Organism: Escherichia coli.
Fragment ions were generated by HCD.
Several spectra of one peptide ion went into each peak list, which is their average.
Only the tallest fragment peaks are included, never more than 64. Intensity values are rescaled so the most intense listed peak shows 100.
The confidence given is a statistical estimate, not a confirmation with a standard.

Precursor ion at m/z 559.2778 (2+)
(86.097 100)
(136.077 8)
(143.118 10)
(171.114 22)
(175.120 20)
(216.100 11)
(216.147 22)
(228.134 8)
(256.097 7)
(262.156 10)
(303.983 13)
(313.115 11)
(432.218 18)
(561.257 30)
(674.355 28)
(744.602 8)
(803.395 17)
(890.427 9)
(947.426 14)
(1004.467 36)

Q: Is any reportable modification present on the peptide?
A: None.

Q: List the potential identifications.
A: LGGSEIEQER, 0.99

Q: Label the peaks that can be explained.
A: imm L/I at 86.10; y9 at 1004.47; y4 at 561.26; y5 at 674.36; b2 at 171.11; y1 at 175.12; y3 at 432.22; y6 at 803.40; y8 at 947.43; a2 at 143.12; y7 at 890.43; b3 at 228.13

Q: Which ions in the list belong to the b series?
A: b2 and b3.

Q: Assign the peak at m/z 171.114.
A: The signal at m/z 171.114 is annotated b2: the first 2 residues (LG), charge 1+.